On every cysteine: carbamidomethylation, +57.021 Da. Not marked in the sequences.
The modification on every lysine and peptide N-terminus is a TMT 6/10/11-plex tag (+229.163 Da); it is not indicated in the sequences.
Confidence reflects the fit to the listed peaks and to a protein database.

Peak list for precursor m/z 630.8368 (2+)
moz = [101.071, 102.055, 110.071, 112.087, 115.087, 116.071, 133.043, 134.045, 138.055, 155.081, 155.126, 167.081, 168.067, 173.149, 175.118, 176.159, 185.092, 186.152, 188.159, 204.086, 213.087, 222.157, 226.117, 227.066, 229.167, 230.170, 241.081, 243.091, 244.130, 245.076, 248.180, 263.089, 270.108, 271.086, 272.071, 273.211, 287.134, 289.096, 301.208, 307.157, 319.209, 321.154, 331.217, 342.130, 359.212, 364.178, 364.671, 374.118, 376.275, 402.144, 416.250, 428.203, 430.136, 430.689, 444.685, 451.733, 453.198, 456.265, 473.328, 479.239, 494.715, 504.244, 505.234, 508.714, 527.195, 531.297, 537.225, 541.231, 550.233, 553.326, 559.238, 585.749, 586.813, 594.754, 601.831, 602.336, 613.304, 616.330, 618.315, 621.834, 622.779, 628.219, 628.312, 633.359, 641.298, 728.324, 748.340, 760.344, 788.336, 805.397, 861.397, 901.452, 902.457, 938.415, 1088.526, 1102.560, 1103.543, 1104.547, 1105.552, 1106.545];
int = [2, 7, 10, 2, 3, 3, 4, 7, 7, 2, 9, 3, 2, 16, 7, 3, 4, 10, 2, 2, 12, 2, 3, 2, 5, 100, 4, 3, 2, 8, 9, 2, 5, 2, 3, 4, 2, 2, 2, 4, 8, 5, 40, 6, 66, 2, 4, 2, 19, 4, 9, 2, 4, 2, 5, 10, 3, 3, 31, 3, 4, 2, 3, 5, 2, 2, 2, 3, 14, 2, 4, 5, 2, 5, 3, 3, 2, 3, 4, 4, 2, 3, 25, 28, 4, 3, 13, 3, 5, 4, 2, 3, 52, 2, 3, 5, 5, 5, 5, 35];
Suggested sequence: EPGDCPK
Chance of being right: 85%
PTMs: only the fixed ones | Chemical formula: C48[13C]8H91N11[15N]2O17S | Calculated monoisotopic mass: 1259.6586 Da | Precursor error: +0.4 ppm | Cleavages seen: 5 of 6 | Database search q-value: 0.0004 | Source protein: Fc gamma binding protein (FCGBP, A0A3Q2I7S8) | Position in protein: 747-753 | Observed mass: 1259.659 Da | Cleavage: one end was not made by the enzyme | Order not shown by the fragments: G3-D4
Assignments: E immonium 102.055, C(cam) immonium 133.043, cleaved tag 230.170, internal-PGD 270.108, a(1) 331.217, b(1) 359.212, y(1) 376.275, internal-PGDC 430.136, y(6)++ 451.733, b(2) 456.265, y(2) 473.328, y(3)-NH3 616.330, precursor-H2O++ 621.834, b(4) 628.312, y(3) 633.359, a(5) 760.344, b(5) 788.336, y(5) 805.397, y(6) 902.457

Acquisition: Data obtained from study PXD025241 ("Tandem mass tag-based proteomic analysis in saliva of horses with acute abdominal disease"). The origin of the sample is Equus caballus. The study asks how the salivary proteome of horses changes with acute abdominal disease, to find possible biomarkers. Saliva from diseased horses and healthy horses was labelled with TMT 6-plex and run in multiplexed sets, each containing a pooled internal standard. Digestion of the proteins employed trypsin. Instrument of acquisition: Q Exactive Plus.